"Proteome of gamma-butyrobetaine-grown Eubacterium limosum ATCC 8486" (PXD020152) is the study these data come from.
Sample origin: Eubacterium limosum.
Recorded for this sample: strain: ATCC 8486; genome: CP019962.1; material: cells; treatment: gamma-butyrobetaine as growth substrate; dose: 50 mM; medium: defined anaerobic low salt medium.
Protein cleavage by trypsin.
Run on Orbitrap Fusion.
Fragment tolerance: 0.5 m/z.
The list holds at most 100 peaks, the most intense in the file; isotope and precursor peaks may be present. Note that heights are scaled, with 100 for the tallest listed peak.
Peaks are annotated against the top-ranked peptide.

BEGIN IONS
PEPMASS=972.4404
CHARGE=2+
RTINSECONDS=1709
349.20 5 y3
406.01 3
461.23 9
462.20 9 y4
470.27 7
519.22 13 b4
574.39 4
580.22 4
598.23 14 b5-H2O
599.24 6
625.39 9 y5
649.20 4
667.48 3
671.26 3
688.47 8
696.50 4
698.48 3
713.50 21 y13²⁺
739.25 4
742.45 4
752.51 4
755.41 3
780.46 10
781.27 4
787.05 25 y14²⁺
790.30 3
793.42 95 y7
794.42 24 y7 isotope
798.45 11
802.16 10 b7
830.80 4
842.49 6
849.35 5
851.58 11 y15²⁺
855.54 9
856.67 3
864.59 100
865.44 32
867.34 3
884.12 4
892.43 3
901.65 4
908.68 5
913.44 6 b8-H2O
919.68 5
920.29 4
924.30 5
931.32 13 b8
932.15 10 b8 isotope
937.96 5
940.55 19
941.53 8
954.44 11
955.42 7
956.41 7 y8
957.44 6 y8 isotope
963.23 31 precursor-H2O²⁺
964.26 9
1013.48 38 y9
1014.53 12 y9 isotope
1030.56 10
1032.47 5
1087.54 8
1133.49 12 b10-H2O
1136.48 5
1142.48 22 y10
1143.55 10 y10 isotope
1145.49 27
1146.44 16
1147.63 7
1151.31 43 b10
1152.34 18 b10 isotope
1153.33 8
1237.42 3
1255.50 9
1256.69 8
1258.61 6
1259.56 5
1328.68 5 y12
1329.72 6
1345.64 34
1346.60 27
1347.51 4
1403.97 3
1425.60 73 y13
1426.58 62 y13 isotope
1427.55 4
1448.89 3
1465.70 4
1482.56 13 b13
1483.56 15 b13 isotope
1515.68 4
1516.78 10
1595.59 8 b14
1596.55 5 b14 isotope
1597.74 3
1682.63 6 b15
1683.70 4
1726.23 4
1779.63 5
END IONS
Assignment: LEEM(+15.99)PGEEGYPAYLSSR, probability 0.99
Modifications: oxidation on M4 | Precursor error: +2.3 ppm | Matched intensity: 53% | Cleavages seen: 12 of 16 | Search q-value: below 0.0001 | Residues whose order the peaks leave open: L1-E2, G6-E7, P11-A12, S16-R17